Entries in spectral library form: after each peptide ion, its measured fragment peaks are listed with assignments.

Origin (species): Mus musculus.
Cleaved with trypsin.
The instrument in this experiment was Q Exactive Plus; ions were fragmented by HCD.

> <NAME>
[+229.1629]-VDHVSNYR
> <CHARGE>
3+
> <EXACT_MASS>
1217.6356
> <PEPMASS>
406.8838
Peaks
638.324 <12> [y5]
620.314 <1> [y5-H2O]
581.323 <18> [b3]
581.063 <3>
563.311 <4> [b3-H2O]
553.327 <10> [a3]
540.333 <15>
539.256 <45> [y4]
512.338 <3>
505.202 <2>
480.312 <1>
466.264 <2>
452.224 <6> [y3]
444.264 <82> [b2]
443.261 <4>
435.197 <3> [y3-NH3]
386.259 <7>
376.274 <4>
374.717 <7>
372.280 <4>
358.264 <7>
346.265 <2>
343.253 <2>
339.200 <10>
338.181 <5> [y2]
329.238 <10> [b1]
325.201 <6>
321.155 <9> [y2-NH3]
320.122 <2>
301.243 <5> [a1]
300.685 <2>
291.165 <16> [b3^2]
290.181 <5>
287.191 <4>
283.169 <23>
282.159 <6> [b3-H2O^2]
277.167 <20>
277.140 <2>
274.655 <5>
272.171 <6>
270.167 <2>
268.162 <7>
253.092 <1> [internal DH]
248.180 <7>
245.180 <5>
236.066 <3>
236.056 <1>
230.169 <24> [cleaved tag]
225.098 <1> [internal DH-CO]
209.139 <1>
209.102 <1>
206.092 <4>
202.082 <8> [internal SN]
195.087 <2>
175.118 <21> [y1]
158.092 <9> [y1-NH3]
143.117 <2>
136.075 <13> [imm. Y]
116.071 <2>
115.086 <2>
112.087 <4> [imm. R-NH3]
110.071 <100> [imm. H]
Match confidence: high

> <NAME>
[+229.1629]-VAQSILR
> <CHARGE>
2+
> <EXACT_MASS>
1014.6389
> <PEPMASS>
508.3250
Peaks
858.517 <30>
857.516 <20>
841.525 <6> [b6]
786.479 <7>
743.482 <5>
728.446 <18> [b5]
710.434 <6> [b5-H2O]
700.452 <7> [a5]
687.411 <18> [y6]
644.415 <6>
618.009 <5>
617.675 <5>
615.364 <45> [b4]
597.352 <12> [b4-H2O]
587.370 <7> [a4]
563.322 <3>
562.987 <6>
560.277 <19>
546.315 <4>
535.309 <5>
531.332 <6>
529.631 <4>
528.331 <18> [b3]
503.256 <6>
499.320 <5> [precursor-H2O^2]
488.317 <5> [y4]
438.265 <3>
418.241 <5>
400.274 <13> [b2]
382.208 <5>
375.198 <7>
357.187 <4>
329.237 <18> [b1]
301.242 <14> [a1]
301.206 <14>
299.180 <5>
288.202 <5> [y2]
273.211 <8>
271.175 <18> [y2-NH3]
264.669 <3>
254.146 <4>
248.180 <84>
246.155 <21>
230.169 <61> [cleaved tag]
229.128 <5>
219.636 <7>
205.639 <25>
201.086 <4>
200.102 <5>
188.159 <5>
186.152 <3>
186.087 <5>
175.118 <100> [y1]
173.149 <3>
158.092 <25> [y1-NH3]
156.113 <6>
136.075 <28>
119.049 <3>
116.071 <11>
115.086 <7>
112.087 <6> [imm. R-NH3]
110.071 <17>
102.055 <3>
101.071 <5> [imm. Q]
Match confidence: high

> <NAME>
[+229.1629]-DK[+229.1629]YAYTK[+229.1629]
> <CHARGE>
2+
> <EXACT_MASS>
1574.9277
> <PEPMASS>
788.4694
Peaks
1420.811 <38>
1418.805 <41>
1417.800 <19>
1403.788 <4>
1402.806 <3>
1401.779 <3>
1346.757 <7>
1259.673 <2>
1231.737 <5> [y6]
1218.673 <5>
1200.659 <4> [b6]
1099.613 <9> [b5]
1076.626 <6>
1074.613 <6>
1073.615 <3>
1071.621 <7> [a5]
942.486 <3>
936.550 <11> [b4]
908.553 <5> [a4]
874.484 <9> [y5]
865.516 <10> [b3]
837.519 <7> [a3]
779.963 <5> [precursor-H2O^2 isotope]
779.463 <4> [precursor-H2O^2]
766.456 <5>
755.427 <3> [internal K[+229.1629]YAY]
711.419 <13> [y4]
709.901 <7>
702.453 <11> [b2]
674.458 <5> [a2]
640.383 <13> [y3]
616.374 <40> [y6^2]
592.365 <3> [internal K[+229.1629]YA]
580.728 <3>
560.278 <2>
477.322 <16> [y2]
376.274 <22> [y1]
345.196 <14> [b1]
330.269 <3>
329.156 <4>
320.174 <2>
313.243 <3>
309.131 <5>
273.211 <2>
248.180 <16>
246.154 <3>
234.774 <3>
230.169 <100> [cleaved tag]
220.981 <4>
188.159 <8>
186.152 <3>
175.156 <6>
175.118 <3>
173.149 <8>
164.920 <3>
159.133 <8>
158.129 <2>
158.003 <4>
157.132 <6>
156.123 <7>
155.126 <3>
136.075 <10> [imm. Y]
110.071 <9>
101.116 <3>
Match confidence: high

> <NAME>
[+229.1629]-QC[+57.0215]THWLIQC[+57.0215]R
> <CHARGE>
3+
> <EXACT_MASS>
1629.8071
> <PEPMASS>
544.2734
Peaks
875.471 <21> [y6]
756.378 <17> [b4]
728.382 <7> [a4]
689.386 <33> [y5]
689.321 <3>
676.429 <4>
619.316 <27> [b3]
601.305 <8> [b3-H2O]
591.320 <12> [a3]
576.299 <25> [y4]
575.288 <7>
562.384 <4>
560.285 <7>
528.303 <3>
528.273 <4> [b6^2]
522.999 <7>
518.265 <19> [b2]
501.665 <15>
490.270 <5> [a2]
471.731 <9> [b5^2]
463.312 <5>
463.213 <13> [y3]
457.733 <7>
446.186 <4> [y3-NH3]
429.159 <3>
428.175 <5>
427.254 <5>
414.295 <3>
378.689 <19> [b4^2]
376.275 <5>
375.258 <5>
369.684 <4> [b4-H2O^2]
364.688 <32>
358.227 <17> [b1]
356.676 <3>
342.675 <7>
335.148 <5> [y2]
330.236 <4> [a1]
318.122 <11> [y2-NH3]
311.171 <3>
300.170 <7>
289.095 <3>
272.174 <7>
272.069 <3>
255.147 <5>
248.180 <10>
246.155 <3>
242.149 <4>
230.169 <27>
211.118 <3>
205.060 <3>
199.180 <3>
175.118 <20> [y1]
170.059 <4>
159.091 <70> [imm. W]
158.092 <12> [y1-NH3]
136.075 <9>
133.043 <3> [imm. C(cam)]
132.081 <4>
116.070 <3>
116.016 <3>
112.087 <4> [imm. R-NH3]
110.071 <100> [imm. H]
109.076 <4>
Match confidence: high

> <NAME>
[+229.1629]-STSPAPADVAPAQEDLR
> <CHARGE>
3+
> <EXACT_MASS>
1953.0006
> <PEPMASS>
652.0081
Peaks
1113.555 <3> [y10]
998.526 <5> [y9]
956.487 <27> [b8]
899.457 <15> [y8]
841.464 <3> [b7]
828.420 <60> [y7]
731.367 <11> [y6]
673.371 <94> [b5]
660.330 <8> [y5]
645.377 <23> [a5]
603.858 <3>
584.325 <3> [b4-H2O]
560.278 <4>
541.225 <7> [internal PAQED]
540.335 <4>
532.274 <3> [y4]
505.282 <37> [b3]
487.271 <14> [b3-H2O]
482.992 <5>
477.287 <5> [a3]
473.327 <3>
461.257 <3>
460.866 <5>
452.214 <3> [internal PAPAD]
426.198 <3> [internal PAQE]
418.249 <10> [b2]
414.714 <6> [y7^2]
403.230 <7> [y3]
385.716 <6>
383.193 <6> [internal PADV]
376.275 <5>
355.197 <7>
355.162 <3> [internal APAD]
337.188 <4> [internal PAPA]
317.202 <5> [b1]
301.671 <3>
297.156 <10> [internal PAQ]
295.996 <3>
292.665 <3>
288.203 <61> [y2]
284.124 <100> [internal PAD]
271.176 <4> [y2-NH3]
263.192 <4>
262.184 <6>
252.990 <24>
246.166 <3>
245.181 <3>
230.170 <17> [cleaved tag]
215.103 <3> [internal DV]
212.139 <6>
190.053 <3>
187.108 <8> [internal DV-CO]
175.119 <27> [y1]
169.097 <25> [internal PA]
158.964 <3>
158.092 <7> [y1-NH3]
141.102 <22> [internal PA-CO]
136.076 <10>
120.081 <3>
116.071 <3>
115.087 <3>
110.072 <8>
107.967 <5>
101.071 <4> [imm. Q]
Match confidence: high

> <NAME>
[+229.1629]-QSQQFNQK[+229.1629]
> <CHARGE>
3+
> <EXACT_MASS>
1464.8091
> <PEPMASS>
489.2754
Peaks
765.440 <8> [y4]
748.414 <7> [y4-NH3]
701.375 <35> [b4]
684.347 <4> [b4-NH3]
673.380 <10> [a4]
656.353 <3>
629.343 <5>
618.375 <29> [y3]
601.349 <13> [y3-NH3]
590.344 <11>
584.322 <5>
583.337 <3>
573.317 <45> [b3]
558.015 <4>
555.305 <8> [b3-H2O]
545.322 <15> [a3]
504.333 <26> [y2]
487.305 <13> [y2-NH3]
486.322 <4> [y2-H2O]
462.286 <27>
458.045 <9>
457.794 <3>
445.259 <30> [b2]
444.277 <6>
428.233 <3> [b2-NH3]
427.249 <12> [b2-H2O]
417.264 <5> [a2]
410.222 <4>
384.695 <5>
376.274 <47> [y1]
376.182 <3>
358.227 <40> [b1]
342.143 <4>
333.672 <7>
330.233 <10> [a1]
325.160 <5>
313.242 <6>
292.172 <6>
287.162 <7>
278.157 <16>
271.659 <3>
269.644 <5>
262.118 <4> [internal FN]
248.180 <5>
247.195 <5>
244.156 <6> [y2-NH3^2]
243.665 <4>
240.097 <6>
231.112 <13>
230.169 <70> [cleaved tag]
222.641 <8>
217.097 <3>
214.128 <6>
209.136 <6>
205.615 <4>
198.087 <5>
188.159 <4>
176.159 <4>
173.149 <3>
157.125 <3>
132.077 <3>
120.081 <100> [imm. F]
103.054 <3>
101.071 <19> [imm. Q]
Match confidence: high